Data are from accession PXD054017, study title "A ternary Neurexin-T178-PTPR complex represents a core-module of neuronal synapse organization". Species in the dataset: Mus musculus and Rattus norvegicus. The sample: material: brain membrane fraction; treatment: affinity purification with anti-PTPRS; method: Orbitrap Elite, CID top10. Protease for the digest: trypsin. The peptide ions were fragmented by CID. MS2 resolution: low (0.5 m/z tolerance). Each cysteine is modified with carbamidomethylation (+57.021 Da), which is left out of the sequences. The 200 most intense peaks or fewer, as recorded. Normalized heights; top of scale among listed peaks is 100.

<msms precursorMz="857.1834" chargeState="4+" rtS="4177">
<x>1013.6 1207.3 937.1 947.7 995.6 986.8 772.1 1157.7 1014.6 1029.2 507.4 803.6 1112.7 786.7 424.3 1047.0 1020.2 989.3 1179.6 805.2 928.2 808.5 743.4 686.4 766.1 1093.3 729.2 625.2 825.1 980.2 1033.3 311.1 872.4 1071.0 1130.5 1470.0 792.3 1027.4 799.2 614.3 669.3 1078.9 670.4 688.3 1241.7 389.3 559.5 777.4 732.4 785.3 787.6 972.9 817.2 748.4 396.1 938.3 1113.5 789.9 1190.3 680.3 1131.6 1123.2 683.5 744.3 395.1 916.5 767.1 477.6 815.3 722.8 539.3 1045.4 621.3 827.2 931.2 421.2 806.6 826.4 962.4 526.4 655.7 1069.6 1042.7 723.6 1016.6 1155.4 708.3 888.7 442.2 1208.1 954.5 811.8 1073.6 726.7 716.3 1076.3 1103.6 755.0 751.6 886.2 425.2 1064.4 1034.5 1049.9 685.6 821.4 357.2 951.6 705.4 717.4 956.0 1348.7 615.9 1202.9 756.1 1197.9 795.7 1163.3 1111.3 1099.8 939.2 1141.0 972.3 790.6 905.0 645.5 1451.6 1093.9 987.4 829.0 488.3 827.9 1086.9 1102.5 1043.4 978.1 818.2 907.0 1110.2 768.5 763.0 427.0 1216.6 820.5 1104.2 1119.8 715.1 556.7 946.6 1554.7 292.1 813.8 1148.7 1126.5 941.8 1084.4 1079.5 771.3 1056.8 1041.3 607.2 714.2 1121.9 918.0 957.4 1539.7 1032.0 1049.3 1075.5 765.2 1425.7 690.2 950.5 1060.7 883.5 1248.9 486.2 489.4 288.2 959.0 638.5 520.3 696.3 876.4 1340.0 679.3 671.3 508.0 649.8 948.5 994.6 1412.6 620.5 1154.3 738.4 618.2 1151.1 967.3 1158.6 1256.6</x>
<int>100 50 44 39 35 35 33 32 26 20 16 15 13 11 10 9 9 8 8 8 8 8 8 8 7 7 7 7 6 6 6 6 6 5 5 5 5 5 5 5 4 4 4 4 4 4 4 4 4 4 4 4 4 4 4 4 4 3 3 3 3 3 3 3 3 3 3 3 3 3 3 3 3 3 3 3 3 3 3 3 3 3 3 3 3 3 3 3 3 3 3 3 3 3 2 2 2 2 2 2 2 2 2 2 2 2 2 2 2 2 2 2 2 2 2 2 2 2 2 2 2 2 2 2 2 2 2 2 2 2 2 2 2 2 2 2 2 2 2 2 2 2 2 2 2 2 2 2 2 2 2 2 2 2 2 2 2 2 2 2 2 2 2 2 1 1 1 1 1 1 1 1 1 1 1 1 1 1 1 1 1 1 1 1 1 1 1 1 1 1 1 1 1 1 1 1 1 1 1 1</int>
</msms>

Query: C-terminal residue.
R = arginine.

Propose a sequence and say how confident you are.
EQALPVGGVELHPEDPPQYQEVPLDEAVTLR (0.99)

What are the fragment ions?
1013.6	y9
1207.3	b22++
947.7	b18++
995.6	y27+++ or y9-H2O
1157.7	b21++
1014.6	y9 isotope
1029.2	b19++
507.4	y9++
803.6	y7
1112.7	y10
786.7	b15++
424.3	b4-H2O
1020.2	b19-H2O++
928.2	y16++
1241.7	y11
389.3	y3
559.5	y5
916.5	y8
539.3	b5
442.2	b4

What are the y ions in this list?
y3, y5, y7, y8, y9, y10, y11 and y16.

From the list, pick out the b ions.
b4, b5, b15, b18, b19, b21 and b22.